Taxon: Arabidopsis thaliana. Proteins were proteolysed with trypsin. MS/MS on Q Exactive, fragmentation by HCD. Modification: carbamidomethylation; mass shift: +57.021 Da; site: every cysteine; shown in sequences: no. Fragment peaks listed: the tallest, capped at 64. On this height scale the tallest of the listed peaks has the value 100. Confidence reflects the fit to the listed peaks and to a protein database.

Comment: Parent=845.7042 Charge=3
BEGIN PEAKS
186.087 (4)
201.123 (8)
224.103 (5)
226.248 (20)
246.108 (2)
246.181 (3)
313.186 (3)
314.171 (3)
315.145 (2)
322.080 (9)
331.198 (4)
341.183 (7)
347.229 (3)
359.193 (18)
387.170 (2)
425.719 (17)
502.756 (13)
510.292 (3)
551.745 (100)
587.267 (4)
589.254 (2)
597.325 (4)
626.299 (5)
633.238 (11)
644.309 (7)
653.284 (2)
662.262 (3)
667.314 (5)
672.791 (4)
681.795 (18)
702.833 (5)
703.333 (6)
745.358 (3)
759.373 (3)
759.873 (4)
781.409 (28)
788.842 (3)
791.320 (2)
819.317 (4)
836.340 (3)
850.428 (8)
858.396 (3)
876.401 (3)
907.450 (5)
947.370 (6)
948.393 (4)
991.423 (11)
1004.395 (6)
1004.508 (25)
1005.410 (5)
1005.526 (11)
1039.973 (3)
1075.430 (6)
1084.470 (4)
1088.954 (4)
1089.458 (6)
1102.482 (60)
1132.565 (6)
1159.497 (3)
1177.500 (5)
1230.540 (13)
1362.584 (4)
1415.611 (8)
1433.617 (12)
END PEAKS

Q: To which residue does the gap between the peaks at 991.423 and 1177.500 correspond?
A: The residue mass of tryptophan (W) is 186.079, which matches the gap of 186.077.

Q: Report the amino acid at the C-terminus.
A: K, lysine.

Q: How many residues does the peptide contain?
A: Residues: 24.

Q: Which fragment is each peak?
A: 246.181 is y2 +VK, 347.229 is y3 +T, 510.292 is y4 +Y, 597.325 is y5 +S, 781.409 is y7 +PS, 1102.482 is y10 +PGS(ph), 551.745 is y10²⁺, 587.267 is y11²⁺ +A, 1230.540 is y12 +G, 1088.954 is y20²⁺, 201.123 is b2 +LS, 359.193 is b4 +GT, 644.309 is b7 +PGM, 745.358 is b8 +T, 876.401 is b9 +M, 991.423 is b10 +D, 1177.500 is b11 +W, 1362.584 is b13 +QG, 1433.617 is b14 +A, 850.428 is y8-H3PO4, 425.719 is y8-H3PO4²⁺, 907.450 is y9-H3PO4, 1004.508 is y10-H3PO4, 1084.470 is y10-H2O, 502.756 is y10-H3PO4²⁺, 1132.565 is y12-H3PO4, 1039.973 is y20-H3PO4²⁺, 341.183 is b4-H2O, 626.299 is b7-H2O, 1159.497 is b11-H2O, 1415.611 is b14-H2O, 331.198 is a4, 186.087 is int QG, 246.108 is int SGT, 315.145 is int WQ, 322.080 is int PGS(ph), 387.170 is int TPGM, 633.238 is int PGMTMD, 1089.458 is y20²⁺ isotope

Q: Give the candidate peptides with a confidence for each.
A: LSGTPGMTMDWQGAPGS(ph)PSSYTVK
Reliability: 0.99
Close rivals: n/a

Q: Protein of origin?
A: KH domain-containing protein At2g38610 (At2g38610, Q9ZVI3), residues 112 to 135 (not unique: other genes encoding it, 1).